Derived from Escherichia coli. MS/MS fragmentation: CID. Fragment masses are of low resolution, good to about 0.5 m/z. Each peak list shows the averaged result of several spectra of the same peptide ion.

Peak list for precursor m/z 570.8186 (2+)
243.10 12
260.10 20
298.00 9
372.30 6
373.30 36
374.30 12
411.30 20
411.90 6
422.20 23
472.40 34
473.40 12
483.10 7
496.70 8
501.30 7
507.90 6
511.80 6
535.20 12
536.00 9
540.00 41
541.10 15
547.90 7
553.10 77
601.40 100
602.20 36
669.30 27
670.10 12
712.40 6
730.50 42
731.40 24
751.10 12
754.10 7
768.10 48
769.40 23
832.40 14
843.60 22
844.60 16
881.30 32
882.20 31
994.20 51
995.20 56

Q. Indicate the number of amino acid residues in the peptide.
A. 9 residues.

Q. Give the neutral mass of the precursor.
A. 1139.623 Da, found by subtracting 1.00728 from the m/z and multiplying the difference by 2.

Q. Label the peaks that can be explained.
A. [(243.10, "y2-NH3"), (260.10, "y2"), (298.00, "b2"), (373.30, "y3"), (374.30, "y3 iso1"), (411.30, "b3"), (422.20, "y7^2+"), (472.40, "y4"), (473.40, "y4 iso1"), (601.40, "y5"), (669.30, "b5"), (712.40, "y6-H2O"), (730.50, "y6"), (731.40, "y6 iso1"), (843.60, "y7"), (881.30, "b7")]

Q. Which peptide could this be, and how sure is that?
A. Q[Gln->pyro-Glu]WLEEVLLK
Certainty: 99%

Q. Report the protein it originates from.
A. Trp operon repressor (trpR, P0A881), residues 98 to 106.

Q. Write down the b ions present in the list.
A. b2, b3, b5 and b7.